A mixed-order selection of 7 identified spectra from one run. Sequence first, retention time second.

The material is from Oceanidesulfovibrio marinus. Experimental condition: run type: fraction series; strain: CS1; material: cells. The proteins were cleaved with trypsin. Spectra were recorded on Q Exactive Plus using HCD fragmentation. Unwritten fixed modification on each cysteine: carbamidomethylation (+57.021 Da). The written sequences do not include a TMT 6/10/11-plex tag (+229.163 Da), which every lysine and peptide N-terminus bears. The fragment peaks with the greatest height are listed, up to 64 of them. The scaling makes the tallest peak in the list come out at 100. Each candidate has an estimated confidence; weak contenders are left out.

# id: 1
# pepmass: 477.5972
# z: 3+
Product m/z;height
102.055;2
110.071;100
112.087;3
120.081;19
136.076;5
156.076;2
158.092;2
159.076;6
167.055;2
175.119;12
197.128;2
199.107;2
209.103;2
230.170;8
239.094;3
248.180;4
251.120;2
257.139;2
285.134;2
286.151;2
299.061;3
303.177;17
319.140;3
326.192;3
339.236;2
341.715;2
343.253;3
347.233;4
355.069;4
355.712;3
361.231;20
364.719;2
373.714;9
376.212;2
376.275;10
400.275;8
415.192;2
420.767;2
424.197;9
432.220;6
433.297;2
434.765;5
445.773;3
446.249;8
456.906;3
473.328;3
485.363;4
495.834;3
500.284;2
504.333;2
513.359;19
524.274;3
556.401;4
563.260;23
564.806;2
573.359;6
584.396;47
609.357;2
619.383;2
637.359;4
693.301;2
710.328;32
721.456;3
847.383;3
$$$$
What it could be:
* LGLAHFMEQR (prob. 99%)
Peak labels: imm. E at 102.055; imm. H at 110.071; imm. R-NH3 at 112.087; imm. F at 120.081; y1-NH3 at 158.092; y1 at 175.119; int AH at 209.103; cleaved tag at 230.170; int HF-CO at 257.139; int HF at 285.134; y2-NH3 at 286.151; y2 at 303.177; b1 at 343.253; b5 2+ at 361.231; b2 at 400.275; y3-NH3 at 415.192; y6 2+ at 424.197; y3 at 432.220; b6 2+ at 434.765; a3 at 485.363; b7 2+ at 500.284; b3 at 513.359; a4 at 556.401; y4 at 563.260; b8 2+ at 564.806; b4 at 584.396; y5-NH3 at 693.301; y5 at 710.328; b5 at 721.456; y6 at 847.383
Elution time: 36.3 minutes

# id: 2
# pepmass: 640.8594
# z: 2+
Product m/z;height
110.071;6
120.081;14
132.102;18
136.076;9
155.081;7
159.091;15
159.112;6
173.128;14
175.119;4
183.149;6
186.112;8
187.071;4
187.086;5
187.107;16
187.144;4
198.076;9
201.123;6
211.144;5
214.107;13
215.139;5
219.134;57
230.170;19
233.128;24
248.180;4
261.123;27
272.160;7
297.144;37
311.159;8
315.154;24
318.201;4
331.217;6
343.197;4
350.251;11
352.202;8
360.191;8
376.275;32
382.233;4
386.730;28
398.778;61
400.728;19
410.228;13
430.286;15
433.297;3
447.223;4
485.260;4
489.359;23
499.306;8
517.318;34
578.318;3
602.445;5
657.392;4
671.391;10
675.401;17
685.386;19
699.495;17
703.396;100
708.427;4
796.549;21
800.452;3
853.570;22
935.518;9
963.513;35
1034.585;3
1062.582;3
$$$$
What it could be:
* TVSWPYVSL (prob. 99%)
Peak labels: y1 at 132.102; imm. Y at 136.076; imm. W at 159.091; y2-H2O at 201.123; y2 at 219.134; cleaved tag at 230.170; y3 at 318.201; b1 at 331.217; int PYV at 360.191; b2 at 430.286; int PYVS at 447.223; b3-H2O at 499.306; b3 at 517.318; y5 at 578.318; a4 at 675.401; b4-H2O at 685.386; b4 at 703.396; b5 at 800.452; a6 at 935.518; b6 at 963.513; a7 at 1034.585; b7 at 1062.582
Elution time: 56.2 minutes

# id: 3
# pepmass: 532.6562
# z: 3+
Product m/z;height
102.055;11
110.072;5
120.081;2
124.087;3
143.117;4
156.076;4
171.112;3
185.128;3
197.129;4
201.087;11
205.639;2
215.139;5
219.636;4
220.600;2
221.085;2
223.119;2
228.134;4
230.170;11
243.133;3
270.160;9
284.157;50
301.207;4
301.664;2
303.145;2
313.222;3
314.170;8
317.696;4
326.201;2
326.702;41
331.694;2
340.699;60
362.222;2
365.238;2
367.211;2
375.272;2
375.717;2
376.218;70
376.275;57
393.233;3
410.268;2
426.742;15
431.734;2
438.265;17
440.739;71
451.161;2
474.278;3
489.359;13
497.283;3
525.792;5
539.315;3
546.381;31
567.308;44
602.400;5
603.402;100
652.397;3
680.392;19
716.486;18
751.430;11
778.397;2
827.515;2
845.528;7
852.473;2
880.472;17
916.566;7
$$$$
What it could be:
* AHEIAELGGIK (prob. 99%)
Peak labels: imm. E at 102.055; imm. H at 110.072; int LG-CO at 143.117; int LG at 171.112; int IA at 185.128; int AE at 201.087; int EI-CO at 215.139; b2 2+ at 219.636; int LGG at 228.134; cleaved tag at 230.170; int EI at 243.133; b3 2+ at 284.157; b1 at 301.207; int EIA at 314.170; b4-H2O 2+ at 331.694; b4 2+ at 340.699; b5-H2O 2+ at 367.211; b5 2+ at 376.218; y1 at 376.275; a2 at 410.268; b6-H2O 2+ at 431.734; b2 at 438.265; b6 2+ at 440.739; y2 at 489.359; b7 2+ at 497.283; b8 2+ at 525.792; a3 at 539.315; y3 at 546.381; b3 at 567.308; y4 at 603.402; a4 at 652.397; b4 at 680.392; y5 at 716.486; b5 at 751.430; y6-H2O at 827.515; y6 at 845.528; a6 at 852.473; b6 at 880.472; y7 at 916.566
Elution time: 31.6 minutes

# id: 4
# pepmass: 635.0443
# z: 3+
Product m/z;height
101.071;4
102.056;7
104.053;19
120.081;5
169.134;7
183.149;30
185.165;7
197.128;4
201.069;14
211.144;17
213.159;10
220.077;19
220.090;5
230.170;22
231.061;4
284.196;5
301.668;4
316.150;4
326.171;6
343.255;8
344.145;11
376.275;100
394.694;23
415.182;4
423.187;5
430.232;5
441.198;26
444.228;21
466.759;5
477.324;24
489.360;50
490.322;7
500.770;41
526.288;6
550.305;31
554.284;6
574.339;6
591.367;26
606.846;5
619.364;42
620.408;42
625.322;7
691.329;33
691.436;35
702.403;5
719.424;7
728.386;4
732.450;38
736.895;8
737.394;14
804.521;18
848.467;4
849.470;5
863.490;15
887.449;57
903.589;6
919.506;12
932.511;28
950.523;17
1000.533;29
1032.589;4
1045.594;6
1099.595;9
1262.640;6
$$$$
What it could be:
* MSNEPVIVLAMLK (prob. 99%)
Peak labels: imm. E at 102.056; imm. M at 104.053; cleaved tag at 230.170; int VLA at 284.196; int EPV at 326.171; y1 at 376.275; b2-H2O at 430.232; y2 at 489.360; b4 at 691.329; y4 at 691.436; y5 at 804.521; b6 at 887.449; y6 at 903.589; b7 at 1000.533; b8 at 1099.595
Elution time: 57.1 minutes

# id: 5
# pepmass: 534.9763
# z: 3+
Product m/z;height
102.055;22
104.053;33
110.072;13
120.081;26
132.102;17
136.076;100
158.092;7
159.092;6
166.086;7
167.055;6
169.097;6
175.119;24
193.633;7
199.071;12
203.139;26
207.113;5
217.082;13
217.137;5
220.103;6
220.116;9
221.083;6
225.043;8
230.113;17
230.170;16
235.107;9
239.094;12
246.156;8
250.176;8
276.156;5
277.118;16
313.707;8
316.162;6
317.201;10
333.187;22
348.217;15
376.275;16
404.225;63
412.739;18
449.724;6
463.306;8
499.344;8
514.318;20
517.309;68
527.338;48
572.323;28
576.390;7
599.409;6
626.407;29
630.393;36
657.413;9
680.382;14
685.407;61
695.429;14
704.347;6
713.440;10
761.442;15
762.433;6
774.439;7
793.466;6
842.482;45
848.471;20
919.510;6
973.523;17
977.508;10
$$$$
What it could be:
* SPIVSEMLLASAR (prob. 99%)
Peak labels: imm. E at 102.055; imm. M at 104.053; y1-NH3 at 158.092; y1 at 175.119; int SE-H2O at 199.071; int SE at 217.082; int ASA at 230.113; cleaved tag at 230.170; y2 at 246.156; y3-NH3 at 316.162; b1 at 317.201; y3 at 333.187; y4 at 404.225; a3 at 499.344; y5 at 517.309; b3 at 527.338; b4 at 626.407; y6 at 630.393; b5-H2O at 695.429; b5 at 713.440; b6 at 842.482; b7 at 973.523; y9 at 977.508
Elution time: 49.9 minutes

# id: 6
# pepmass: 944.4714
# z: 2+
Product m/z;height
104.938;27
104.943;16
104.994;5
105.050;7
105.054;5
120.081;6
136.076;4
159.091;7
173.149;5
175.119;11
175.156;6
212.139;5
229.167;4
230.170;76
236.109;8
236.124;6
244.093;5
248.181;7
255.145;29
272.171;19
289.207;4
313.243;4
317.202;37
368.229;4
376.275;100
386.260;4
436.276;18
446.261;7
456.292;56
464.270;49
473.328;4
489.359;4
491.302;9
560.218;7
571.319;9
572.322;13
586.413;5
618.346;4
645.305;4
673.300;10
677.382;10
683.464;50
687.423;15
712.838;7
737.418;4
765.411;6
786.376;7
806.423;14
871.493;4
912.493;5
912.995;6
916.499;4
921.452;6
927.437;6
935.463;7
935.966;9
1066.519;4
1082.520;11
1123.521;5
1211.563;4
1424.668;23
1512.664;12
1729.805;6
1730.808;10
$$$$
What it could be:
* SFPGFW(+15.99)DEWDK (prob. 90%)
Peak labels: imm. F at 120.081; imm. W at 159.091; cleaved tag at 230.170; a1 at 289.207; b1 at 317.202; y1 at 376.275; a2 at 436.276; b2-H2O at 446.261; b2 at 464.270; y2 at 491.302; b4 at 618.346; y3 at 677.382; y9 2+ at 712.838; a5 at 737.418; b5 at 765.411; y10 2+ at 786.376; y4 at 806.423; y5 at 921.452; precursor-H2O 2+ at 935.463; precursor-H2O 2+ isotope at 935.966; b7 at 1082.520; y6 at 1123.521; b8 at 1211.563; y9 at 1424.668; b10 at 1512.664
Elution time: 52.1 minutes

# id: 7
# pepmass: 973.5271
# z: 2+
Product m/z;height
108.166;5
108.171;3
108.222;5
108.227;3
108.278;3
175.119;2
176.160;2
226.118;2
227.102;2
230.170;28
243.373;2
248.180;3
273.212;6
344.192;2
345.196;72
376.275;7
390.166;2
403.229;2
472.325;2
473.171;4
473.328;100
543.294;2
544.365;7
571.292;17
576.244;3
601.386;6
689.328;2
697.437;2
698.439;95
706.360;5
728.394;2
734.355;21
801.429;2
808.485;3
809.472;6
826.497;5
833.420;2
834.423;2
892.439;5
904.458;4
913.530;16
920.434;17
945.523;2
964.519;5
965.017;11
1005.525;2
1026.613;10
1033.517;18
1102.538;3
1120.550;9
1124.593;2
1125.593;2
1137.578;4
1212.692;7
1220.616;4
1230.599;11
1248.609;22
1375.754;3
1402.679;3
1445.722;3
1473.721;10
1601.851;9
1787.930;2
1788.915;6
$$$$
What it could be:
* DPEYWLSQPGAPK (prob. 99%)
Peak labels: int QP at 226.118; int PE at 227.102; cleaved tag at 230.170; b1 at 345.196; y1 at 376.275; int PEY at 390.166; y2 at 473.328; a3 at 543.294; y3 at 544.365; b3 at 571.292; int PEYW at 576.244; y4 at 601.386; int PEYWL at 689.328; y5 at 698.439; a4 at 706.360; b4 at 734.355; y12 2+ at 801.429; y6-NH3 at 809.472; y6 at 826.497; a5 at 892.439; y7 at 913.530; b5 at 920.434; precursor-H2O 2+ at 964.519; precursor-NH3 2+ at 965.017; a6 at 1005.525; y8 at 1026.613; b6 at 1033.517; b7-H2O at 1102.538; b7 at 1120.550; y9 at 1212.692; a8 at 1220.616; b8-H2O at 1230.599; b8 at 1248.609; y10 at 1375.754; b10 at 1402.679; a11 at 1445.722; b11 at 1473.721; y12 at 1601.851
Elution time: 41.3 minutes